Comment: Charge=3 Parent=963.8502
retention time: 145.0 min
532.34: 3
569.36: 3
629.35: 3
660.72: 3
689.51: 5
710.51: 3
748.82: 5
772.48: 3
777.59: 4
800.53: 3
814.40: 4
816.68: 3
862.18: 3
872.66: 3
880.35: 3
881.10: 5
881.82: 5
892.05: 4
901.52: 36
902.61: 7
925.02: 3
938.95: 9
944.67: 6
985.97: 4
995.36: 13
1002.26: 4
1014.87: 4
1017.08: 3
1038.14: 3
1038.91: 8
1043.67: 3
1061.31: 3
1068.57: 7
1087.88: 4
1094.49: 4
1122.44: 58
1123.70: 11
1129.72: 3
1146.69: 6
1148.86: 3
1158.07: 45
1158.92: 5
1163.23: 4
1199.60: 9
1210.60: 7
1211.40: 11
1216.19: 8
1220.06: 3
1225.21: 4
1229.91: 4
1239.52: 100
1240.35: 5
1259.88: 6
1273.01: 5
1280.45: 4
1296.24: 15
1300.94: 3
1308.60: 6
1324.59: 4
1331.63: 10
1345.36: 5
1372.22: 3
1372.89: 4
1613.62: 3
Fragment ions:
- 689.51: y6
- 901.52: y8 +PD
- 1129.72: y10 +DI
- 1017.08: y18^2
- 1122.44: y20^2 +PL
- 1158.07: y21^2 +A
- 1239.52: y22^2 +Y
- 1331.63: y24^2 +AI
- 816.68: b15^2
- 881.10: b16^2 +E
- 938.95: b17^2 +D
- 995.36: b18^2 +I
- 1043.67: b19^2 +P
- 1199.60: b22^2 +DPV
- 1372.22: b25^2 +FAQ
- 629.35: b6-H2O
- 902.61: y8+i
Assignment: DIAIYAPLTGEFVKIEDIPDPVFAQK
Match probability: 0.99
Molecular formula: C136H209N29O40
Error: +2.6 ppm
Share of listed intensity explained: 59%
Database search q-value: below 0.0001
Stretches of unproven order: D1-I2, A3-I4, P7-L8, T9-I15, P21-V22, F23-Q25

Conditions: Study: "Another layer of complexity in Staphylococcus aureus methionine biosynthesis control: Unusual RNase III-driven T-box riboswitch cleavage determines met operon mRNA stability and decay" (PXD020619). The sample material stems from Staphylococcus aureus subsp. aureus str. Newman. The enzyme used for digestion was trypsin. The fragmentation method was CID. Fragment m/z values are accurate only to about 0.5.